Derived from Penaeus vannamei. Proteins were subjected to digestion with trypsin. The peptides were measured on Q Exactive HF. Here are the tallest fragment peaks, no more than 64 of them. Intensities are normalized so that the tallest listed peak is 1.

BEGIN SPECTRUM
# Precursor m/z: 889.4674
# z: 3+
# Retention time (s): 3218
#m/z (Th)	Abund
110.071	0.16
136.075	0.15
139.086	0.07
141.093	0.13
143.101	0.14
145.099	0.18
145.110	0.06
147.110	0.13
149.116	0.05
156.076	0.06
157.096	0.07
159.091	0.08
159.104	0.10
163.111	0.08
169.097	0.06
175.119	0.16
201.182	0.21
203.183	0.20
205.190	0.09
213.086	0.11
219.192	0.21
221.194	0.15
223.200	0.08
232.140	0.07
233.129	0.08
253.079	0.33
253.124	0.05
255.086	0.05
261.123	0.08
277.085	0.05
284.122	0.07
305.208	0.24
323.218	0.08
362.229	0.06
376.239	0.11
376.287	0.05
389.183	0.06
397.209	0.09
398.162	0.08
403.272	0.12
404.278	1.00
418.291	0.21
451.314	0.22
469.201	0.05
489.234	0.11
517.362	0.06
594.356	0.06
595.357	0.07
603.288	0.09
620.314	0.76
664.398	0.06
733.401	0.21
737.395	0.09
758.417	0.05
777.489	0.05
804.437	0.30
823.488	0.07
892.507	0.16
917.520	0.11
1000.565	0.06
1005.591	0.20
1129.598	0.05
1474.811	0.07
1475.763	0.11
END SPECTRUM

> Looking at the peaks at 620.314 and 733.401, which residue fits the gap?
The residue matching the gap of 113.087 is leucine or isoleucine (L/I), residue mass 113.084.

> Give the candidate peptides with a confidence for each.
(itraq8)-VPYLDLPDANAEM(ox)IALPYQGR (confidence 0.99)

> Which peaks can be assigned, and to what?
175.119 y1; 232.140 y2; 620.314 y5; 733.401 y6; 804.437 y7; 917.520 y8; 404.278 b1; 664.398 b3; 892.507 b5; 1005.591 b6; 603.288 y5-NH3; 1129.598 y10-CH4SO; 376.287 a1; 284.122 int. PDA; 389.183 int. PYQ; 397.209 int. LPDA; 469.201 int. PDANA; 489.234 int. PYLD; 136.075 Imm-Y

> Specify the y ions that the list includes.
y1, y2, y5, y6, y7 and y8.

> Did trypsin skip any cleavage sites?
No missed sites.

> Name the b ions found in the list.
b1, b3, b5 and b6.